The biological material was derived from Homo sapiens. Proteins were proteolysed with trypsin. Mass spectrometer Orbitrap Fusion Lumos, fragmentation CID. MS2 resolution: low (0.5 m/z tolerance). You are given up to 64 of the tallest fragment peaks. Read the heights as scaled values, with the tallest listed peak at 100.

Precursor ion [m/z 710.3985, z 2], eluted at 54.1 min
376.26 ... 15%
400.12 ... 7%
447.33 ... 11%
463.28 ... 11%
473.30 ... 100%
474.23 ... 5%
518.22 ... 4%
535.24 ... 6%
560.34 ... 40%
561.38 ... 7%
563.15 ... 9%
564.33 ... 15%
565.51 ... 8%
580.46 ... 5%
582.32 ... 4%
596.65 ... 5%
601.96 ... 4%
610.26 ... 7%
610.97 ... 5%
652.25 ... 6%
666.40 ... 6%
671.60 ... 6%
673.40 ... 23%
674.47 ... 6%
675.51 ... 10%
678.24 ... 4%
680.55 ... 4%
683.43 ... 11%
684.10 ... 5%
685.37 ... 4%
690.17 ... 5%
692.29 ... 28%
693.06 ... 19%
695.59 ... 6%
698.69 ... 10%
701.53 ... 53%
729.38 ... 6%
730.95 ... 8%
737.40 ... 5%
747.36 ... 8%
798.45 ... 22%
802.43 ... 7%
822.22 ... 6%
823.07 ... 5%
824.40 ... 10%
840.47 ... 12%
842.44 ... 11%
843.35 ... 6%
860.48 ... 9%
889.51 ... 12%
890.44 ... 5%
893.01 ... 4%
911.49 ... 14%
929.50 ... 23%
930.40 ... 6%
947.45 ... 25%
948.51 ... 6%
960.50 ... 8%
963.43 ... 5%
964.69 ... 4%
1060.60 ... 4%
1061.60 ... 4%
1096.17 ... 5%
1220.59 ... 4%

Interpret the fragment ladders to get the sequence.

The precursor sits at m/z 710.3985 with charge 2+, so the neutral mass is 1418.782 Da.

Here is the y series, read from the C-terminus and starting from water plus a proton (19.018):
y1 376.26: +357.24 = K(+229.16)
y2 473.30: +97.04 = P
y3 560.34: +87.04 = S
y4 673.40: +113.06 = L/I
y5 802.43: +129.03 = E
y6 889.51: +87.08 = S
y7 960.50: +70.99 = A
y8 1061.60: +101.10 = T
The gap from the last y ion to the whole peptide (MH+) is 358.19, which corresponds to a stretch of undetermined residues

Reading from the N-terminal end, the b series starts at a proton (1.007):
b ion 747.36: +746.35 = a stretch of undetermined residues
b ion 860.48: +113.12 = L/I
b ion 947.45: +86.97 = S
End of the b ladder to MH+ - H2O: 454.33 = a gap that fits K(+229.16) + P (order open)

What the steps support is <gap 358.19>TASELSPK(+229.16); they leave the rest open. Mass does not tell L from I, so L stands for either.

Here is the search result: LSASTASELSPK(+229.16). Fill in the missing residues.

LSAS accounts for the 358.19 gap (calc. 358.185).
The peptide's calculated mass is 1418.782 Da.

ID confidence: high, 99%
Assigned peaks: 473.30 (y2+); 701.53 (prec-H2O++); 560.34 (y3+); 947.45 (b10+); 673.40 (y4+); 929.50 (b10-H2O+); 376.26 (y1+); 889.51 (y6+); 842.44 (b9-H2O+); 860.48 (b9+); 960.50 (y7+); 747.36 (b8+); 561.38 (y3+ 13C); 802.43 (y5+); 948.51 (b10+ 13C); 729.38 (b8-H2O+); 843.35 (b9-H2O+ 13C); 930.40 (b10-H2O+ 13C); 674.47 (y4+ 13C); 474.23 (y2+ 13C); 890.44 (y6+ 13C); 1061.60 (y8+)